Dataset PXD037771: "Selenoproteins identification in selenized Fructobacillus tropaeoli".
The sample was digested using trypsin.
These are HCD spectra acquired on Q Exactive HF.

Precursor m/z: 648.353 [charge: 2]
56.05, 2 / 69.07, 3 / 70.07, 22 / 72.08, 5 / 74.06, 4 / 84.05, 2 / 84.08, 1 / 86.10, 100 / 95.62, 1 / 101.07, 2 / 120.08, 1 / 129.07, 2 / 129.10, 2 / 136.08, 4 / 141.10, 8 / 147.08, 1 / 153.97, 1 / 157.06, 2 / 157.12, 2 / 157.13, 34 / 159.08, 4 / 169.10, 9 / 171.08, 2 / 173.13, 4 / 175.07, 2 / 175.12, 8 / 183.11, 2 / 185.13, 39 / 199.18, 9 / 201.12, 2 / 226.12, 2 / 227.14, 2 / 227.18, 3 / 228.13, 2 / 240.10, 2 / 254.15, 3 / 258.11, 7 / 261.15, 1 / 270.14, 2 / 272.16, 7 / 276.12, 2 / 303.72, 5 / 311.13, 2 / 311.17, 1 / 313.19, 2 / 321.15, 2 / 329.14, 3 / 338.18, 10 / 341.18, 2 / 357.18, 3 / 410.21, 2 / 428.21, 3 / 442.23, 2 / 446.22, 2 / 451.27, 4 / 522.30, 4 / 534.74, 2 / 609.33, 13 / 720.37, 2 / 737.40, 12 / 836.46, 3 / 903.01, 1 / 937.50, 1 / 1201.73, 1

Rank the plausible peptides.
  IASSTVQSAIYR (99%)

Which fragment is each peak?
- 72.08: imm V
- 74.06: imm T
- 84.05: imm Q-NH3
- 86.10: imm L/I
- 101.07: imm Q
- 136.08: imm Y
- 147.08: internal SS-CO
- 157.06: internal SS-H2O
- 157.13: a2
- 159.08: internal AS
- 173.13: internal TV-CO
- 175.07: internal SS
- 175.12: y1
- 183.11: internal TV-H2O
- 185.13: b2
- 201.12: internal TV
- 228.13: internal VQ
- 254.15: b3-H2O
- 258.11: internal SST-H2O
- 272.16: b3
- 276.12: internal SST
- 321.15: y2-NH3
- 338.18: y2
- 341.18: b4-H2O
- 442.23: b5-H2O
- 451.27: y3
- 522.30: y4
- 609.33: y5
- 720.37: y6-NH3
- 737.40: y6
- 836.46: y7
- 937.50: y8

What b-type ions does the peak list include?
b2 and b3.

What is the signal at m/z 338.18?
That's y2 at m/z 338.18, in other words the last 2 residues (YR), charge 1+.

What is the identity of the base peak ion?
The peak at m/z 86.10 is the ion imm L/I, which here means the immonium ion of leucine or isoleucine.